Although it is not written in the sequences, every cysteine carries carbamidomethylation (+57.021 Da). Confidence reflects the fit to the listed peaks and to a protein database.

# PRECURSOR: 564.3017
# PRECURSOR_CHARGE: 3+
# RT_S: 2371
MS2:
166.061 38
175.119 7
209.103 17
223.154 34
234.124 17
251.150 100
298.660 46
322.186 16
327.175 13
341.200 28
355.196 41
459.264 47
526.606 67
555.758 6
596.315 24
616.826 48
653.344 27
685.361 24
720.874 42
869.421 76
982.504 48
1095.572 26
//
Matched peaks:
b2 251.150
y8 869.421
y14+++ 526.606
y9 982.504
b11++ 616.826
y4 459.264
b5++ 298.660
y13++ 720.874
b6++ 355.196
a2 223.154
y6 653.344
b10 1095.572
b5 596.315
y12++ 685.361
int HA 209.103
b3 322.186
y6++ 327.175
y1 175.119
Candidates: {"LHAHHLLSEGHANVR": 0.99}
Monoisotopic mass: 1689.8812 Da
Bonds covered: 10 of 14
Species: Pseudomonas putida
Observed mass: 1689.883 Da
Order taken from the database: S8-E9, A12-V14

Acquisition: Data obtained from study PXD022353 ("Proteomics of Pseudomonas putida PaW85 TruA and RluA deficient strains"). Source species: Pseudomonas putida KT2440. Experimental condition: strain: PaW85 (KT2440 isogenic); material: whole cells; genotype: truA deletion; medium: M9 glucose + casamino acids; time: mid-log phase. Enzymatic digestion was performed using trypsin. The spectra were recorded on LTQ Orbitrap XL.